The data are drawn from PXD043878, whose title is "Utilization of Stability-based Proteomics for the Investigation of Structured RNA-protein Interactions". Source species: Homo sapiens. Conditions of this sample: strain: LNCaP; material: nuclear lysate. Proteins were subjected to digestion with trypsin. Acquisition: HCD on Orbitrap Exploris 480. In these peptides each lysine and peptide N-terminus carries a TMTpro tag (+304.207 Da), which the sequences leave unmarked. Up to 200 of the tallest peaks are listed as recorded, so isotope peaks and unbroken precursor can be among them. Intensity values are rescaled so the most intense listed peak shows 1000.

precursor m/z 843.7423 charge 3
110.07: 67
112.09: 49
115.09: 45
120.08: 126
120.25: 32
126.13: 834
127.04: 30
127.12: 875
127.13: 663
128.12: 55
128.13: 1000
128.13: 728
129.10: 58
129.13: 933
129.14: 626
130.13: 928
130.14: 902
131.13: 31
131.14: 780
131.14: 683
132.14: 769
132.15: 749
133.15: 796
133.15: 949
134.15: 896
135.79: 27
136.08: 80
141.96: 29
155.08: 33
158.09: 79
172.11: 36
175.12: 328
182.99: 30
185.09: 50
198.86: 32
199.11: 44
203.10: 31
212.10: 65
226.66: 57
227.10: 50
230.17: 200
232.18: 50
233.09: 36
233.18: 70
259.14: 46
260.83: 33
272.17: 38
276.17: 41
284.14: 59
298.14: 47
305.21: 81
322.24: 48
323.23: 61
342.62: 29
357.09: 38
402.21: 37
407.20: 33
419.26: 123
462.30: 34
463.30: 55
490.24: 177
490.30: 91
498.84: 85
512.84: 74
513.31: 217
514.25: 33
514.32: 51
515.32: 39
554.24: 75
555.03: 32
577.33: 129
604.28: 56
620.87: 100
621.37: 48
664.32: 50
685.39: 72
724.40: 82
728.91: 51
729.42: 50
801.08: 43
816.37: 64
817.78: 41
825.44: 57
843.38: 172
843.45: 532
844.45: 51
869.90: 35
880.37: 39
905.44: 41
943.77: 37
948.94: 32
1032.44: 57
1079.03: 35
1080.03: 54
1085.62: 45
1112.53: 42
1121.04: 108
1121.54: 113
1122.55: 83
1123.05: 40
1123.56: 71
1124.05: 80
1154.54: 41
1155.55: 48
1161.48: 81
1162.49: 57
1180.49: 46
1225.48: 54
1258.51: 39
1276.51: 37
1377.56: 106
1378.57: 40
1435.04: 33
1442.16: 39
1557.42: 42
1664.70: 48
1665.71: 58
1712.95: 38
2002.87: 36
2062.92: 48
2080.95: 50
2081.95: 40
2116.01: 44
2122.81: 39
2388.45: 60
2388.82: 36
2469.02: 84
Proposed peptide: KSTVTDESEM[Oxidation]QDM[Oxidation]MTR 90%; KSTVTDESEM[Oxidation]QDMM[Oxidation]TR 5%
The doubt is over which residue is modified.
Modifications: oxidation on M10 and oxidation on M13; Precursor error: -0.1 ppm; Bonds covered: 9 of 15; Protein match: Myelin transcription factor 1 (MYT1, Q01538); Location: 360-375; Taxon: Homo sapiens; Measured neutral mass: 2528.205 Da
Peak labels, taking the likeliest candidate:
- y1, 175.12
- y2, 276.17
- y3, 407.20
- y4, 554.24
- b3 2+, 463.30
- b4 2+, 512.84
- b6 2+, 620.87
- b7 2+, 685.39
- b8 2+, 728.91
- y1-NH3, 158.09
- y2-NH3, 259.14
- y4-CH4SO, 490.24
- y7-CH4SO, 880.37
- y10-CH4SO, 1225.48
- immonium R-NH3, 112.09
- whole tag, 305.21
- reporter, 126.13
- reporter, 127.12
- reporter, 127.13
- reporter, 128.13
- reporter, 128.13
- reporter, 129.13
- reporter, 129.14
- reporter, 130.13
- reporter, 130.14
- reporter, 131.13
- reporter, 131.14
- reporter, 131.14
- reporter, 132.14
- reporter, 132.15
- reporter, 133.15
- reporter, 133.15
- reporter, 134.15
- b6 2+ M+1, 621.37
- b8 2+ M+1, 729.42